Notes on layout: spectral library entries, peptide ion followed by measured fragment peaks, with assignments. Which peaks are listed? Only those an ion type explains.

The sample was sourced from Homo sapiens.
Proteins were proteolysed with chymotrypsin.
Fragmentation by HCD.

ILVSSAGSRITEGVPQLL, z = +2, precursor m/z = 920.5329
198.124 | 0.04 <PQ-CO internal>
199.181 | 0.03 <a_2>
226.119 | 0.42 <PQ internal>
227.176 | 0.07 <b_2>
242.151 | 0.02 <QL internal>
245.187 | 0.02 <y_2>
339.204 | 0.23 <PQL internal>
452.288 | 0.02 <y_4-H2O>
453.272 | 0.06 <y_4-NH3>
470.299 | 0.60 <y_4>
636.353 | 0.04 <b_13++>
871.502 | 0.03 <b_9>
984.586 | 0.03 <b_10>
1085.634 | 0.03 <b_11>
1214.677 | 0.09 <b_12>
1269.719 | 0.04 <y_12>
1271.700 | 0.07 <b_13>
1340.756 | 0.02 <y_13>
1342.772 | 0.30 <a_14>
1352.756 | 0.02 <b_14-H2O>
1370.767 | 1.00 <b_14>
1514.821 | 0.04 <y_15>
1595.877 | 0.03 <b_16>
ID confidence: 0.99

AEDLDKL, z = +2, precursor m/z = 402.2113
102.055 | 0.29 <imm. E>
132.102 | 0.08 <y_1>
173.093 | 1.00 <a_2>
201.088 | 0.38 <b_2>
201.124 | 0.20 <DL-CO internal>
227.067 | 0.04 <ED-H2O internal>
229.119 | 0.12 <DL internal>
243.171 | 0.05 <y_2-NH3>
244.130 | 0.38 <DK internal>
245.078 | 0.06 <ED internal>
260.198 | 0.35 <y_2>
316.115 | 0.11 <b_3>
344.146 | 0.07 <DLD internal>
357.214 | 0.08 <y_3-H2O>
375.225 | 0.25 <y_3>
470.299 | 0.03 <y_4-H2O>
488.309 | 0.11 <y_4>
585.326 | 0.05 <y_5-H2O>
603.336 | 0.30 <y_5>
714.368 | 0.05 <y_6-H2O>
732.378 | 0.06 <y_6>
ID confidence: 0.99

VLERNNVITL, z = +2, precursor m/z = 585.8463
132.102 | 0.12 <y_1>
185.165 | 0.11 <a_2>
213.160 | 0.07 <b_2>
215.140 | 0.24 <y_2-H2O>
233.150 | 0.83 <y_2>
328.224 | 0.03 <y_3-H2O>
346.235 | 0.03 <y_3>
355.186 | 0.03 <b_6-NH3++>
363.699 | 0.22 <b_6++>
399.236 | 0.44 <LER internal>
404.721 | 0.05 <b_7-NH3++>
413.234 | 0.16 <b_7++>
511.788 | 0.03 <b_9-NH3++>
520.300 | 0.13 <b_9++>
576.842 | 0.05 <precursor-H2O++>
698.396 | 0.03 <a_6>
726.391 | 0.50 <b_6>
797.465 | 0.28 <a_7>
825.460 | 0.99 <b_7>
910.549 | 0.39 <a_8>
938.544 | 1.00 <b_8>
940.525 | 0.03 <y_8-H2O>
958.534 | 0.08 <y_8>
1021.581 | 0.06 <b_9-H2O>
1039.592 | 0.09 <b_9>
ID confidence: 0.99